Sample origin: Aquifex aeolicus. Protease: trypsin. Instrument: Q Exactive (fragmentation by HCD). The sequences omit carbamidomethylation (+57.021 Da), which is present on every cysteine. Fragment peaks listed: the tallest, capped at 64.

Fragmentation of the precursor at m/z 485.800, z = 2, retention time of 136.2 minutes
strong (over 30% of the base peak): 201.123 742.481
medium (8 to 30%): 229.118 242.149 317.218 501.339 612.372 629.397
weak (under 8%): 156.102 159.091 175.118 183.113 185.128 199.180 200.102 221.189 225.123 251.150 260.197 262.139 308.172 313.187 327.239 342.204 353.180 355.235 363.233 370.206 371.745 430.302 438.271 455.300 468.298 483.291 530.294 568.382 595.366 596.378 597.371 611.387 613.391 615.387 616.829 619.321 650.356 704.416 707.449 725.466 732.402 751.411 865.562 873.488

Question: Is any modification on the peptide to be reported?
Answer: Negative.

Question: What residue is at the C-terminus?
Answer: Lysine (K).

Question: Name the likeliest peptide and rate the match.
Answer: DILQALGIK 99%

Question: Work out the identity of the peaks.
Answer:
201.12  a2
742.48  y7
229.12  b2
629.40  y6
501.34  y5
612.37  y6-NH3
317.22  y3
242.15  int(LQ)
430.30  y4
313.19  int(LQA)
370.21  int(QALG)
371.75  y7^2
355.24  int(ILQ)
342.20  b3
260.20  y2
363.23  y7-NH3^2
185.13  int(AL)
200.10  int(QA)

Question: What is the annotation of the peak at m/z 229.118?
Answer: Identity of m/z 229.118: b2 - the first 2 residues (DI), charge 1+.

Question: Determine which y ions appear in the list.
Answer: y2, y3, y4, y5, y6 and y7.

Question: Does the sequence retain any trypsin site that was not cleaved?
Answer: None present.

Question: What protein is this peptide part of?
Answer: Histidine--tRNA ligase (hisS, O66522), residues 149 to 157.